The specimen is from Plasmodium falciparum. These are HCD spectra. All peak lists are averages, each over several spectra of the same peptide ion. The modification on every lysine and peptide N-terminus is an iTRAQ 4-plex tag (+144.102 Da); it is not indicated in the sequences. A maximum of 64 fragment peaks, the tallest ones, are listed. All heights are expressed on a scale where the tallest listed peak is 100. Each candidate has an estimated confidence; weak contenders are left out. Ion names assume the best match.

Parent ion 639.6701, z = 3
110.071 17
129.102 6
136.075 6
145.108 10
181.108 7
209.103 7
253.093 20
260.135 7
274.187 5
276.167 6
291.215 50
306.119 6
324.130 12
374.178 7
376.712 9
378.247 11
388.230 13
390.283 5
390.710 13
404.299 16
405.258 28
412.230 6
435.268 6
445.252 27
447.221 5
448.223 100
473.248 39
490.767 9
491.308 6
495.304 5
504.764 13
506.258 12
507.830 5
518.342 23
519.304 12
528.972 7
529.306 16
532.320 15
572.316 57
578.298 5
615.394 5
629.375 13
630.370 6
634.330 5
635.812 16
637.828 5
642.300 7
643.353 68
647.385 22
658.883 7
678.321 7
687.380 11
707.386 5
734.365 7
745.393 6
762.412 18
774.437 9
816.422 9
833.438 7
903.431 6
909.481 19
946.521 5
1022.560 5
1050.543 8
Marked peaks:
| m/z | ion |
|---|---|
| 291.22 | y1+ |
| 405.26 | y2+ |
| 518.34 | y3+ |
| 647.39 | y4+ |
| 762.41 | y5+ |
| 909.48 | y6+ |
| 1022.56 | y7+ |
| 637.83 | y9++ |
| 260.14 | b1+ |
| 374.18 | b2+ |
| 473.25 | b3+ |
| 572.32 | b4+ |
| 643.35 | b5+ |
| 390.71 | b6++ |
| 448.22 | b7++ |
| 504.76 | b8++ |
| 578.30 | b9++ |
| 635.81 | b10++ |
| 274.19 | y1-NH3+ |
| 388.23 | y2-NH3+ |
| 629.38 | y4-H2O+ |
| 445.25 | a3+ |
| 181.11 | int AH-CO |
| 209.10 | int AH |
| 253.09 | int HD |
| 324.13 | int AHD |
| 110.07 | immonium H |
| 145.11 | intact tag |
| 630.37 | y4-H2O+ iso1 |
Shortlist:
1. DNVVAHDIFDEINK (0.99)
Modifications: only the fixed ones
Formula: C79[13C]6H133N21[15N]2O27
Stretches of unproven order: none